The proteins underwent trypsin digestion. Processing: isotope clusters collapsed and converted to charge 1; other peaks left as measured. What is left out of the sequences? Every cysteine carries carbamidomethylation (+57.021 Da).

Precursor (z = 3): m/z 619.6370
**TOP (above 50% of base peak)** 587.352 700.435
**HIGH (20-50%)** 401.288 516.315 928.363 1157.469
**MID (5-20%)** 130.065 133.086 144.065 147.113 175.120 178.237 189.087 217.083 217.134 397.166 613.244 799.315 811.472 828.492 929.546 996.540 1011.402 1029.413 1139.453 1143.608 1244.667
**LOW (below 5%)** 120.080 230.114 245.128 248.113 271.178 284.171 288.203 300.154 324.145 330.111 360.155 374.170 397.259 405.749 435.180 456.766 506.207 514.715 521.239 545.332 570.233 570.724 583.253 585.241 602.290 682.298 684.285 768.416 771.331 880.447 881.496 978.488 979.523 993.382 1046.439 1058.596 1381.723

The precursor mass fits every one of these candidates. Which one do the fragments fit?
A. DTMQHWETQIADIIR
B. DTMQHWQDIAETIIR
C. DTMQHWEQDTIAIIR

A, namely DTMQHWETQIADIIR. Ion matches (b and y): 17 for A, 9 for B and 11 for C.

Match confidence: 0.99
Labelled peaks:
y1: 175.120
a2: 189.087
b2: 217.083
int TQ: 230.114
y2-NH3: 271.178
y2: 288.203
int IAD: 300.154
int HW: 324.145
b3-H2O: 330.111
int MQH: 397.166
y3: 401.288
y7-H2O(2+): 405.749
y8-NH3(2+): 456.766
b8-H2O(2+): 506.207
y4: 516.315
b9-H2O(2+): 570.233
b9-NH3(2+): 570.724
y5: 587.352
b5: 613.244
y6: 700.435
a6: 771.331
b6: 799.315
y7-NH3: 811.472
y7: 828.492
b7: 928.363
y8: 929.546
b8-H2O: 1011.402
b8: 1029.413
y9: 1058.596
b9-H2O: 1139.453
b9: 1157.469
y10: 1244.667
y11: 1381.723